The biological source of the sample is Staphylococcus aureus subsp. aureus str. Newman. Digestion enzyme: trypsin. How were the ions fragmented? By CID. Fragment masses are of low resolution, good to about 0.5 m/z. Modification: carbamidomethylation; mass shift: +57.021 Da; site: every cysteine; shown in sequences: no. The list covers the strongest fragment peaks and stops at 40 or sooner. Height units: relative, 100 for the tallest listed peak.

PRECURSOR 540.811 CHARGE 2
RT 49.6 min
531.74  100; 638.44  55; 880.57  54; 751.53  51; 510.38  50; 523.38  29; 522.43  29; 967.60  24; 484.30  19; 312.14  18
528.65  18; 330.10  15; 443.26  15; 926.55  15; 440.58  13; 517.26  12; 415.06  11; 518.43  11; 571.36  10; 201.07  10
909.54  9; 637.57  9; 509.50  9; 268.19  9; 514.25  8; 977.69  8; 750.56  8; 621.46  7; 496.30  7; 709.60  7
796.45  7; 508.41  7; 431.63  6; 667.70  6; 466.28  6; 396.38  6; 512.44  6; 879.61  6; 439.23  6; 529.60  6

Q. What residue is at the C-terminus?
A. K, lysine.

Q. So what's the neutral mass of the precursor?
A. 1079.607 Da, calculated as (m/z − 1.00728) × 2.

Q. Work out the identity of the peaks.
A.
* 201.07 = b2
* 268.19 = y2
* 312.14 = b3-H2O
* 330.10 = b3
* 396.38 = y3
* 443.26 = b4
* 484.30 = y8^2+
* 510.38 = y4
* 531.74 = p-H2O^2+
* 571.36 = b5
* 621.46 = y5-NH3
* 638.44 = y5
* 751.53 = y6
* 796.45 = b7-NH3
* 880.57 = y7
* 909.54 = b8-NH3
* 926.55 = b8
* 967.60 = y8

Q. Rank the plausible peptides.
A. LSELQNQLK[Label:13C(6)15N(2)] (prob. 99%)

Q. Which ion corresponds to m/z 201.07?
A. The peak at m/z 201.07 is the ion b2, which here means the first 2 residues (LS), charge 1+.

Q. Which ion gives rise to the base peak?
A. m/z 531.74 is identified as p-H2O^2+, representing the whole peptide after loss of water.

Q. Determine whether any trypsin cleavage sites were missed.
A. None.